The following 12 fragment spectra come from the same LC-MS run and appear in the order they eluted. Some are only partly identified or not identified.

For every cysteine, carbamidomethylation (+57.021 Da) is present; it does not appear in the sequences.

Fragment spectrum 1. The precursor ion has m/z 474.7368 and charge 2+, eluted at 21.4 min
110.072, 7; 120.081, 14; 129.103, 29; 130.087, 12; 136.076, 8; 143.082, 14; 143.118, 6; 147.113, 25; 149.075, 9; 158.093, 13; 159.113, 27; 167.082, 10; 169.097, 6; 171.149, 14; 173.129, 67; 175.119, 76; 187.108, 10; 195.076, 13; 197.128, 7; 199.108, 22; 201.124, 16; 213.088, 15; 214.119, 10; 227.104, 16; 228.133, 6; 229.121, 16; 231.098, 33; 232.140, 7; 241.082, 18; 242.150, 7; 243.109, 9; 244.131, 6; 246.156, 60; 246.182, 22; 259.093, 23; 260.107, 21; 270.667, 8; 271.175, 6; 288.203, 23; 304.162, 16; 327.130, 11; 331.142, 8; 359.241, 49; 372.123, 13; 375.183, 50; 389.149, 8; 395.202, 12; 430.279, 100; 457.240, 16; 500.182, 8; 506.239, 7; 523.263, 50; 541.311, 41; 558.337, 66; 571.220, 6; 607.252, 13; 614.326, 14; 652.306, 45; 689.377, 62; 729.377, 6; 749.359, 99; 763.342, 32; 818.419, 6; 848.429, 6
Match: EEMQAIAR selected as M+1 [99%]
Molecular formula: C38H66N12O14S; Residues whose order the peaks leave open: none
Ion assignments: 158.093 is y1-NH3, 175.119 is y1, 231.098 is a2, 241.082 is b2-H2O, 246.156 is y2, 259.093 is b2, 331.142 is int MQA, 359.241 is y3, 372.123 is b3-H2O, 389.149 is int EMQ, 430.279 is y4, 500.182 is b4-H2O, 541.311 is y5-NH3, 558.337 is y5, 571.220 is b5-H2O, 689.377 is y6, 818.419 is y7

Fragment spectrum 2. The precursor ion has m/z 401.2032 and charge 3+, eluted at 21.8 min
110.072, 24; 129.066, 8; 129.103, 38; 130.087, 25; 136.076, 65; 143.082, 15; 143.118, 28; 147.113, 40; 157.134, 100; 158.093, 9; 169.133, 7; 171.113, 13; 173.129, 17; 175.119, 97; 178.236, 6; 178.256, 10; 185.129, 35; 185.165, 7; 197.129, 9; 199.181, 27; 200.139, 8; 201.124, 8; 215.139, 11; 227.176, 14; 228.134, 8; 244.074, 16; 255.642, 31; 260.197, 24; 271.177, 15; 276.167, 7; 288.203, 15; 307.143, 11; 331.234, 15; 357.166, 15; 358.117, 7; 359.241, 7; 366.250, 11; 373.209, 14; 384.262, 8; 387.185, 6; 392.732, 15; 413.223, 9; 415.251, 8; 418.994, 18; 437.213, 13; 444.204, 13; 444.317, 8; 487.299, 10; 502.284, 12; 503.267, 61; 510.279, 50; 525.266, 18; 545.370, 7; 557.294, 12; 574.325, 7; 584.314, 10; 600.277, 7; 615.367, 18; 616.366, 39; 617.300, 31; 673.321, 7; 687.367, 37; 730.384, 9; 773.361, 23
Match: GSIAVTDIHCK selected as M+1 [50%]
Ion assignments: 110.072 is Imm-H, 129.103 is y1-H2O, 130.087 is y1-NH3, 147.113 is y1, 307.143 is y2, 387.185 is y6 2+, 444.204 is y3, 557.294 is y4, 773.361 is y6

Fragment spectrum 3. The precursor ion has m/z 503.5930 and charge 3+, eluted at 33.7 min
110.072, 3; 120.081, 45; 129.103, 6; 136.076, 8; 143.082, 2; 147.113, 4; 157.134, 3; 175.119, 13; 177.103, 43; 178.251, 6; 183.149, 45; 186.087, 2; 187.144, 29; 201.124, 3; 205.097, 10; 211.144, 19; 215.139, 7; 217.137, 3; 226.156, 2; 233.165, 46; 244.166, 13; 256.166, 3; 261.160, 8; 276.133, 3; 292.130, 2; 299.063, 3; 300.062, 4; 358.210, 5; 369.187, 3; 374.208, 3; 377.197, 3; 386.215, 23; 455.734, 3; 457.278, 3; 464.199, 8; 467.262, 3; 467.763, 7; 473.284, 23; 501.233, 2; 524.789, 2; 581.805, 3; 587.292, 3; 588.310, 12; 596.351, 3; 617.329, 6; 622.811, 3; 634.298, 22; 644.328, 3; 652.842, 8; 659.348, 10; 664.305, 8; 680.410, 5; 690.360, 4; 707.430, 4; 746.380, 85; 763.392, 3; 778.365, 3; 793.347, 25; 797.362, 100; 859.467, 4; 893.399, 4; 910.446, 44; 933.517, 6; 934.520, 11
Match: GFAANNPEHLVNPK selected as M+1 [40%]; else GFAAN(deam)NPEHLVNPK [35%]; else GFAANN(deam)PEHLVNPK [20%]
Ion assignments, taking the likeliest candidate: 110.072 is Imm-H, 120.081 is Imm-F, 129.103 is y1-H2O, 147.113 is y1, 177.103 is a2, 205.097 is b2, 226.156 is y2-H2O, 244.166 is y2, 276.133 is b3, 358.210 is y3, 457.278 is y4, 467.262 is y8 2+, 467.763 is y8 2+ isotope, 933.517 is y8, 934.520 is y8 isotope

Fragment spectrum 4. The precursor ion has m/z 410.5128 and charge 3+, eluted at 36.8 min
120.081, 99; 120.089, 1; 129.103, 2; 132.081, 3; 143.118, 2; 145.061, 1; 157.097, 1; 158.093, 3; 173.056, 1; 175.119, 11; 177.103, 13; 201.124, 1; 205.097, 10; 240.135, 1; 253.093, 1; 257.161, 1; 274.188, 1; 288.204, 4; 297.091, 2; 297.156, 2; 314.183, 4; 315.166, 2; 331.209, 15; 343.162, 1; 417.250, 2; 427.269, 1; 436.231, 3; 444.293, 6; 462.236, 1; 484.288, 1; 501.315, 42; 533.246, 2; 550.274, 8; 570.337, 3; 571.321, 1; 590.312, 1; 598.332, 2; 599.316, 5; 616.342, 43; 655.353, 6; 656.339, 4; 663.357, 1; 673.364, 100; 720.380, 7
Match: no reliable match

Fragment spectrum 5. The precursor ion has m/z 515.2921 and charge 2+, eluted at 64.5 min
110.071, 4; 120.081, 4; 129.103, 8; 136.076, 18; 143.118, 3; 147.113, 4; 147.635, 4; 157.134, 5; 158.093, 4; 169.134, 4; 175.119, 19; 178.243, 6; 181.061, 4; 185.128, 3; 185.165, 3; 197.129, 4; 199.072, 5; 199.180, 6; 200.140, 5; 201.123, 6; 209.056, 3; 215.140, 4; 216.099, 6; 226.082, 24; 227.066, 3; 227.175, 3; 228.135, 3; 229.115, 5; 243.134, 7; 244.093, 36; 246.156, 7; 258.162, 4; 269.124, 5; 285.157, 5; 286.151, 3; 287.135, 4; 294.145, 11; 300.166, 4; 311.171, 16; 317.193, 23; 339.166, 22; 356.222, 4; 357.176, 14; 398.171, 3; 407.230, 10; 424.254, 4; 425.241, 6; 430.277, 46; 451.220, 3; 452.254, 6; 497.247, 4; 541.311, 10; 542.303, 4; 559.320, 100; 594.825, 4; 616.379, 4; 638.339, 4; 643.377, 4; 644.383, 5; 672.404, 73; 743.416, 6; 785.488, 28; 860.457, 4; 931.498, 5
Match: ENLLEIAAR selected as M+1 [99%]
Molecular formula: C44H77N13O15; Residues whose order the peaks leave open: E1-N2
Ion assignments: 157.134 is int IA-CO, 158.093 is y1-NH3, 175.119 is y1, 185.128 is int IA, 199.180 is int LL-CO, 200.140 is int NL-CO, 215.140 is int LE-CO, 216.099 is a2, 226.082 is b2-H2O, 227.066 is b2-NH3, 227.175 is int LL, 228.135 is int NL, 243.134 is int LE, 244.093 is b2, 246.156 is y2, 300.166 is y3-NH3, 317.193 is y3, 339.166 is b3-H2O, 357.176 is b3, 430.277 is y4, 452.254 is b4-H2O, 541.311 is y5-H2O, 559.320 is y5, 672.404 is y6, 785.488 is y7

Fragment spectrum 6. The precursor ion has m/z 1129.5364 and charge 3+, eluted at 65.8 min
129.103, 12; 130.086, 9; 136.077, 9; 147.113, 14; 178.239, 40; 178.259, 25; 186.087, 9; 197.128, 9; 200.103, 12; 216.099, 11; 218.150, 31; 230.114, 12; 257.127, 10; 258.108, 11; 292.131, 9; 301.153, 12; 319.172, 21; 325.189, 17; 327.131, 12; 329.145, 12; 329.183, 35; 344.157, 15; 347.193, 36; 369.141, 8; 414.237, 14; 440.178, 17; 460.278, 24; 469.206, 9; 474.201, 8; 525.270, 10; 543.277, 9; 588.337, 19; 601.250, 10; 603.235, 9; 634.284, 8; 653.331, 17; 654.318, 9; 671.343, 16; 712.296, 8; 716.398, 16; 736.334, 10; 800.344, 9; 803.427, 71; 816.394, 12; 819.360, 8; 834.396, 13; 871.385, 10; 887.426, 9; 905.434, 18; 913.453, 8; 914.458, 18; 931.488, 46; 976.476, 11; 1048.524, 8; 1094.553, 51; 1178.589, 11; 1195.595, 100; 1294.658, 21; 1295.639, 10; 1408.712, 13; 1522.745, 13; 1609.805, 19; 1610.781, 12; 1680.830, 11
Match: LTQAEGAYAAAQGQESQASNNVTYQSQQIEAK selected as M+2 [75%]; else LTQAEGAYAAAQ(deam)GQESQASNNVTYQSQQIEAK selected as M+1 [10%]; else LTQAEGAYAAAQGQ(deam)ESQASNNVTYQSQQIEAK selected as M+1 [10%]; else LTQAEGAYAAAQGQESQ(deam)ASNNVTYQSQQIEAK selected as M+1 [5%]
Ion assignments, taking the likeliest candidate: 129.103 is y1-H2O, 130.086 is y1-NH3, 136.077 is Imm-Y, 147.113 is y1, 186.087 is int QG, 197.128 is b2-H2O, 200.103 is int QA, 216.099 is int SQ, 218.150 is y2, 230.114 is int TQ, 257.127 is int QQ, 258.108 is int QE, 292.131 is int YQ, 301.153 is int TQA, 325.189 is b3-H2O, 329.145 is int QAE, 329.183 is y3-H2O, 344.157 is int QSQ, 347.193 is y3, 414.237 is b4, 460.278 is y4, 525.270 is b5-H2O, 543.277 is b5, 588.337 is y5, 653.331 is b7-H2O, 654.318 is b7-NH3, 671.343 is b7, 716.398 is y6, 803.427 is y7, 816.394 is b8-H2O, 834.396 is b8, 887.426 is b9-H2O, 905.434 is b9, 914.458 is y8-NH3, 931.488 is y8, 976.476 is b10, 1094.553 is y9, 1178.589 is y10-NH3, 1195.595 is y10, 1294.658 is y11, 1408.712 is y12, 1522.745 is y13, 1609.805 is y14, 1680.830 is y15

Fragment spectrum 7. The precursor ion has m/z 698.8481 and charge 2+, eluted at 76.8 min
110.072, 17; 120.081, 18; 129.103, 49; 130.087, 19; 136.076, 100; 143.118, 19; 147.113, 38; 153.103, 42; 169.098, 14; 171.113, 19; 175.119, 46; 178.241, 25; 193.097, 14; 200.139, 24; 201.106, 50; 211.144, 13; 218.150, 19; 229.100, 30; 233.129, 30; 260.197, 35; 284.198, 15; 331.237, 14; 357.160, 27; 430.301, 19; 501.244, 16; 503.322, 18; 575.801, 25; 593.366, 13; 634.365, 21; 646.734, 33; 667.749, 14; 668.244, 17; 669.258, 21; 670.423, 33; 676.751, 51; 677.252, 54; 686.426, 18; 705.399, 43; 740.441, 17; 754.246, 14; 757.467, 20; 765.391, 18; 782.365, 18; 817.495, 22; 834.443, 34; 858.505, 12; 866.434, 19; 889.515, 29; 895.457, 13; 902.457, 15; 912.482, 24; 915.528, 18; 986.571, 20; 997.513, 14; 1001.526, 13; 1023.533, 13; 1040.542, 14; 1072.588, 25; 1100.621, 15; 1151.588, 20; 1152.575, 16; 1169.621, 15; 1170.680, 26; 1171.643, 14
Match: PMQQGDFYGILK [99%]
Molecular formula: C64H97N15O18S; Residues whose order the peaks leave open: P1-M2, G5-D6, G9-I10
Ion assignments: 120.081 is Imm-F, 129.103 is y1-H2O, 130.087 is y1-NH3, 136.076 is Imm-Y, 147.113 is y1, 201.106 is a2, 229.100 is b2, 260.197 is y2, 284.198 is int GIL, 357.160 is b3, 430.301 is y4, 575.801 is y10-H2O 2+, 593.366 is y5, 740.441 is y6, 895.457 is y8-NH3, 912.482 is y8, 1040.542 is y9

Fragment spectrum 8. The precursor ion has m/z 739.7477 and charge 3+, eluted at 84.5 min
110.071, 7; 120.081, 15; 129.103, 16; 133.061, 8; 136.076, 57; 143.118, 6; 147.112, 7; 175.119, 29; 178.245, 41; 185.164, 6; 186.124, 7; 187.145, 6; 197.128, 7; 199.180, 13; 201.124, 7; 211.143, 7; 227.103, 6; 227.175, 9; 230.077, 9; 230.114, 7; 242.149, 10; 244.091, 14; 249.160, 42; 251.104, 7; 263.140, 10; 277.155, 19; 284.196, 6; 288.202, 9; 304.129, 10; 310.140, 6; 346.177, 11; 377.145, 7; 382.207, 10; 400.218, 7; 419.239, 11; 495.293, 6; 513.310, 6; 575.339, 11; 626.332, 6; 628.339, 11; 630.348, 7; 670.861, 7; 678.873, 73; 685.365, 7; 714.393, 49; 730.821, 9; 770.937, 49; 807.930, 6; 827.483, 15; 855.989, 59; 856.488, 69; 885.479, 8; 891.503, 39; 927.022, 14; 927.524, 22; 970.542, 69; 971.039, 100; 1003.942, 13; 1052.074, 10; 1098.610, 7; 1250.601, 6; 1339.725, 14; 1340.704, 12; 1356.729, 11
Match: IYSAAGLLAPGQGLVTERPFR selected as M+1 [99%]
Molecular formula: C101H162N28O28; Residues whose order the peaks leave open: G11-E17, P19-F20
Ion assignments: 120.081 is Imm-F, 136.076 is Imm-Y, 175.119 is y1, 199.180 is int LL-CO, 201.124 is int VT, 227.175 is int LL, 230.114 is int SAA, 242.149 is int AGL, 249.160 is a2, 251.104 is int YS, 277.155 is b2, 284.196 is int GLL, 346.177 is b3-H2O, 419.239 is y3, 575.339 is y4, 630.348 is y11 2+, 678.873 is y12 2+, 714.393 is y13 2+, 770.937 is y14 2+, 827.483 is y15 2+, 855.989 is y16 2+, 856.488 is y16 2+ isotope, 891.503 is y17 2+, 927.022 is y18 2+, 927.524 is y18 2+ isotope, 970.542 is y19 2+, 971.039 is y19 2+ isotope, 1052.074 is y20 2+, 1339.725 is y12-NH3, 1356.729 is y12

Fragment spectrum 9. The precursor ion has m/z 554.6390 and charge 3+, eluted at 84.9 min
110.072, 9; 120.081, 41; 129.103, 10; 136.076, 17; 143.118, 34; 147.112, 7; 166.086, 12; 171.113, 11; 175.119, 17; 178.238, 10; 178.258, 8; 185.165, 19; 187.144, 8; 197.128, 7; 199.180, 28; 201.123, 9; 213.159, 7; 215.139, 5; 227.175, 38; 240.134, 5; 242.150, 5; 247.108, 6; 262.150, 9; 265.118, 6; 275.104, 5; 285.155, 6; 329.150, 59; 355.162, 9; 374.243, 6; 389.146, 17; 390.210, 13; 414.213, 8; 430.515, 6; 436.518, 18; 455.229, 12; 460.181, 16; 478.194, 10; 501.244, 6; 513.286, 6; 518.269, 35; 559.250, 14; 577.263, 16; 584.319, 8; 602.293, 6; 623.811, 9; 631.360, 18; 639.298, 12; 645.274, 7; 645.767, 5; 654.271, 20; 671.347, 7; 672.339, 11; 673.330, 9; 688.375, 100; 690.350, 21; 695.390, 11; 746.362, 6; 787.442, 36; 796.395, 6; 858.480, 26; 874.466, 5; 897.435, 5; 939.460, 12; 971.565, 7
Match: EYNAVIIAVGLQQSR selected as M+1 [99%]
Molecular formula: C73H121N21O23; Residues whose order the peaks leave open: E1-A4, G10-L11
Ion assignments: 136.076 is Imm-Y, 143.118 is int AV-CO, 171.113 is int AV, 175.119 is y1, 185.165 is int VI-CO, 199.180 is int II-CO, 213.159 is int VI, 227.175 is int II, 242.150 is int LQ, 262.150 is y2, 265.118 is a2, 275.104 is b2-H2O, 285.155 is int NAV, 389.146 is b3-H2O, 390.210 is y3, 460.181 is b4-H2O, 478.194 is b4, 501.244 is y4-NH3, 518.269 is y4, 559.250 is b5-H2O, 577.263 is b5, 671.347 is y6-NH3, 672.339 is b6-H2O, 688.375 is y6, 690.350 is b6, 787.442 is y7, 858.480 is y8, 874.466 is b8, 971.565 is y9

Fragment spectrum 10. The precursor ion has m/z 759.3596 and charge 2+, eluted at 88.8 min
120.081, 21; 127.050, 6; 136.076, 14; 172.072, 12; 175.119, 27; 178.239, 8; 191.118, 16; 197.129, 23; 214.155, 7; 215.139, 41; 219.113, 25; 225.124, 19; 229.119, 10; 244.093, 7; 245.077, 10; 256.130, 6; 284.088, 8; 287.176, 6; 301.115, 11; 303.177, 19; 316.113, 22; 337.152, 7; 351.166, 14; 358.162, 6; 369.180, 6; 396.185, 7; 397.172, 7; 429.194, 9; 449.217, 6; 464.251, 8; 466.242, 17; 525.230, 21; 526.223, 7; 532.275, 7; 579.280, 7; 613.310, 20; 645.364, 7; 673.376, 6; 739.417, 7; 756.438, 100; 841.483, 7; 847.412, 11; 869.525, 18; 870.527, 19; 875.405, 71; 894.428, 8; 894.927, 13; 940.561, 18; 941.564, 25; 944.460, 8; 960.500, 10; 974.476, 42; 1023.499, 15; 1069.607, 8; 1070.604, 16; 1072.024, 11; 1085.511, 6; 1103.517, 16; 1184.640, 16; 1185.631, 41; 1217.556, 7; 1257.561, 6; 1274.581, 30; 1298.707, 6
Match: ELGNEVDFFYGAR selected as M+1 [99%]
Molecular formula: C69H97N17O22; Residues whose order the peaks leave open: E1-L2, D7-F8, G11-A12
Ion assignments: 120.081 is Imm-F, 136.076 is Imm-Y, 172.072 is int GN, 175.119 is y1, 215.139 is a2, 225.124 is b2-H2O, 229.119 is int EV, 244.093 is int NE, 301.115 is int GNE, 303.177 is y3, 396.185 is b4-H2O, 397.172 is b4-NH3, 449.217 is y4-NH3, 466.242 is y4, 525.230 is b5-H2O, 613.310 is y5, 875.405 is y7, 974.476 is y8, 1085.511 is y9-H2O, 1103.517 is y9, 1217.556 is y10, 1257.561 is y11-NH3, 1274.581 is y11

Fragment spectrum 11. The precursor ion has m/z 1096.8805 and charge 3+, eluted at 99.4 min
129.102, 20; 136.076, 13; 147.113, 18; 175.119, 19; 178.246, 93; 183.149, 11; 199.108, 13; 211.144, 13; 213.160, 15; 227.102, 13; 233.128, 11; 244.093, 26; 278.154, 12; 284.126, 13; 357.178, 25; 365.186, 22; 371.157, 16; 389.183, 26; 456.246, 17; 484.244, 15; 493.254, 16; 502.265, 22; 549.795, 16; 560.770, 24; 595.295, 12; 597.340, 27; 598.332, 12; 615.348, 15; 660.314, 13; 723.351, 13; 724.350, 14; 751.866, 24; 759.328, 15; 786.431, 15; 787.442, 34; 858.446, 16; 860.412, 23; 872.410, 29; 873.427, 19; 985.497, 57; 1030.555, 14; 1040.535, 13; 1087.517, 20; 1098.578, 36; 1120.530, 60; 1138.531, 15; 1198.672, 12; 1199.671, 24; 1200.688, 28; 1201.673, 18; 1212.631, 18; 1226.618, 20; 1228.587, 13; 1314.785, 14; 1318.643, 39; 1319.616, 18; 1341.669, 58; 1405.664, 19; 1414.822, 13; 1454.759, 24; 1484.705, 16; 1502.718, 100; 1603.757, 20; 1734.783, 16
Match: LPEGSPYQLIGGELVMTPSPTPYHQMVSMK selected as M+1 [95%]
Molecular formula: C147H231N35O44S3; Residues whose order the peaks leave open: L1-P2, E3-S5, P6-Q8, P20-T21, P22-Y23, M26-V27
Ion assignments: 129.102 is y1-H2O, 136.076 is Imm-Y, 147.113 is y1, 183.149 is a2, 199.108 is int TP, 211.144 is b2, 213.160 is int LV, 227.102 is int PE, 244.093 is int GGE, 278.154 is y2, 284.126 is int PEG, 357.178 is int IGGE, 365.186 is y3, 371.157 is int PEGS, 389.183 is int PYQ, 456.246 is a5, 484.244 is b5, 502.265 is int PYQL, 560.770 is y9 2+, 595.295 is y5, 615.348 is int PYQLI, 723.351 is y6, 724.350 is y6 isotope, 751.866 is y13 2+, 860.412 is y7, 872.410 is b8, 985.497 is b9, 1098.578 is b10, 1120.530 is y9, 1212.631 is b12, 1318.643 is y11, 1341.669 is b13, 1405.664 is y12, 1454.759 is b14, 1484.705 is y13-H2O, 1502.718 is y13, 1603.757 is y14, 1734.783 is y15

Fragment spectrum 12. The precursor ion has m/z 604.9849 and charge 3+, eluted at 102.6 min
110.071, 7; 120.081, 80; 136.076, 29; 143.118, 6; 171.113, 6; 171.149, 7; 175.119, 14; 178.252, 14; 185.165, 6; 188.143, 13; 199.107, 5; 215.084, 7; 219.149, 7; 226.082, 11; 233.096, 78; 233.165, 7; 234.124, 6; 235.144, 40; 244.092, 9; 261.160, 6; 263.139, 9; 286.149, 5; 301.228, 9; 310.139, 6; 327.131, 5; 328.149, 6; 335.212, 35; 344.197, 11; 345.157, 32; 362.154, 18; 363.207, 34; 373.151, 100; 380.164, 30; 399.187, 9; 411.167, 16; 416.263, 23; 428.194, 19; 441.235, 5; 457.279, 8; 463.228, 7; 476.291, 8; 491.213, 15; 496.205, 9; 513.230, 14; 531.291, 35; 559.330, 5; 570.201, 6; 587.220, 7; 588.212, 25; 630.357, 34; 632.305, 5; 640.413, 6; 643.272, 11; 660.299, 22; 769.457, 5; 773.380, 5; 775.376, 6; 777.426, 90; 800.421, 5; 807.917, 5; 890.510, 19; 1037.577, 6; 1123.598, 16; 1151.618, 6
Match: YVPTEANFIFVDIQR selected as M+1 [99%]
Molecular formula: C85H126N20O24; Residues whose order the peaks leave open: Y1-V2, P3-A6, I13-Q14
Ion assignments: 120.081 is Imm-F, 136.076 is Imm-Y, 175.119 is y1, 235.144 is a2, 263.139 is b2, 286.149 is y2-NH3, 310.139 is int PTE-H2O, 328.149 is int PTE, 399.187 is int PTEA, 416.263 is y3, 513.230 is int PTEAN, 531.291 is y4, 630.357 is y5, 660.299 is int PTEANF, 777.426 is y6, 890.510 is y7, 1037.577 is y8, 1151.618 is y9

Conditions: Source organism: Moorella thermoacetica ATCC 39073. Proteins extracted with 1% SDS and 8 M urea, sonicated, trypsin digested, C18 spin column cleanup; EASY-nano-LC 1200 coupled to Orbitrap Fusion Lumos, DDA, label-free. Sample conditions: strain: ATCC 39073. The enzyme used for digestion was trypsin. Instrument: Orbitrap Fusion Lumos, HCD.